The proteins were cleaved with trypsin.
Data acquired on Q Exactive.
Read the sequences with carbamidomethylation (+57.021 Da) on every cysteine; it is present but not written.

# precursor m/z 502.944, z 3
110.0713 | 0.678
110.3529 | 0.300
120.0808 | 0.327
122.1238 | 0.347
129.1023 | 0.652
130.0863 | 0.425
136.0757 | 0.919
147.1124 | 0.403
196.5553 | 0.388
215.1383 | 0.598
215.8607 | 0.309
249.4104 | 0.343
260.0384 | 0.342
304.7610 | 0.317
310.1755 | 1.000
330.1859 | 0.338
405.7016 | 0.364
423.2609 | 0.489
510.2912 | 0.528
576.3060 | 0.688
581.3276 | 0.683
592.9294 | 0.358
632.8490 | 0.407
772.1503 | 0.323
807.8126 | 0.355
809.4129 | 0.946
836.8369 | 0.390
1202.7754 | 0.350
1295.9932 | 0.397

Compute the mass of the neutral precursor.
A neutral mass of 1505.810 Da follows from (m/z − 1.00728) × 3.

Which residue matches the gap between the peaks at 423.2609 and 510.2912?
The gap amounts to 87.0303; the matching residue is serine (S) at residue mass 87.0320.

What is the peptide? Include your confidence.
ELIREEGVASLYK
Chance of being right: 0.99

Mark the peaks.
{"y_1": 147.1124, "y_2": 310.1755, "y_3": 423.2609, "y_4": 510.2912, "y_5": 581.3276, "y_10^2": 576.3060, "y_11^2": 632.8490, "y_1-18": 129.1023, "y_1-17": 130.0863, "b_7-18": 809.4129, "b_7-17^2": 405.7016, "a_2": 215.1383, "imm(Y)": 136.0757}

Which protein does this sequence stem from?
Mitochondrial carnitine/acylcarnitine carrier protein (SLC25A20, A0A671YU53), residues 255 to 267.

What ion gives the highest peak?
Assignment for m/z 310.1755: y_2, i.e. the last 2 residues (YK), charge 1+.